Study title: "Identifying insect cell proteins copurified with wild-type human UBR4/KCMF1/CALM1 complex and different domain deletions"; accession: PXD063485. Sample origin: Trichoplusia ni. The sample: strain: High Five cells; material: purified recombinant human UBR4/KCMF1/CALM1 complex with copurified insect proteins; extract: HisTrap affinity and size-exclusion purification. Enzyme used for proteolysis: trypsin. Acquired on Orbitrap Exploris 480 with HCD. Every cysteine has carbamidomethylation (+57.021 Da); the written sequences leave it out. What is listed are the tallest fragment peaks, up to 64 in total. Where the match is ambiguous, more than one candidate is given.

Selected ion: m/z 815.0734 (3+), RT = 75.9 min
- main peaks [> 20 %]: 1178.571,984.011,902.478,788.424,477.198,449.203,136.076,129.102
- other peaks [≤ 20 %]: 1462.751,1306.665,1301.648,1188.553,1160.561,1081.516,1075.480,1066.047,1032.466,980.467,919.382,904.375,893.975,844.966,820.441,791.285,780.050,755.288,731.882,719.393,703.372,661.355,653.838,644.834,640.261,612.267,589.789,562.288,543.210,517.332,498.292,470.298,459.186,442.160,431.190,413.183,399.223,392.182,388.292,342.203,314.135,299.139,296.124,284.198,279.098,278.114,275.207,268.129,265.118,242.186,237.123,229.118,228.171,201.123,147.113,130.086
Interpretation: [Glu->pyro-Glu]-ETTYYDILGVKPTCTSDELKK, probability 0.70
Observed mass: 2442.198 Da
Peak annotations: imm. Y at 136.076, y1-18 at 129.102, y10 at 1178.571, y17^2+ at 984.011, b4 at 477.198, y16^2+ at 902.478, a4 at 449.203, y14^2+ at 788.424, y11^2+ at 653.838, y13^2+ at 731.882, y15^2+ at 844.966, b4-18 at 459.186, int TY-28 at 237.123, b6 at 755.288, int YYD at 442.160, b5 at 640.261, y11 at 1306.665, y10^2+ at 589.789, b3-18 at 296.124, y2 at 275.207, int DILG at 399.223, y1 at 147.113, y13 at 1462.751, int YDI at 392.182, y10-18 at 1160.561, y4 at 517.332, b3 at 314.135, y9 at 1081.516, int YD at 279.098, y3 at 388.292, int DI at 229.118, int VK at 228.171, int TYYD at 543.210, int LK at 242.186, int ILG at 284.198, y8 at 980.467, y6 at 719.393, int DIL at 342.203, y11-18^2+ at 644.834, int TY at 265.118, y7 at 820.441, y12^2+ at 703.372, y1-17 at 130.086, a5 at 612.267, int DI-28 at 201.123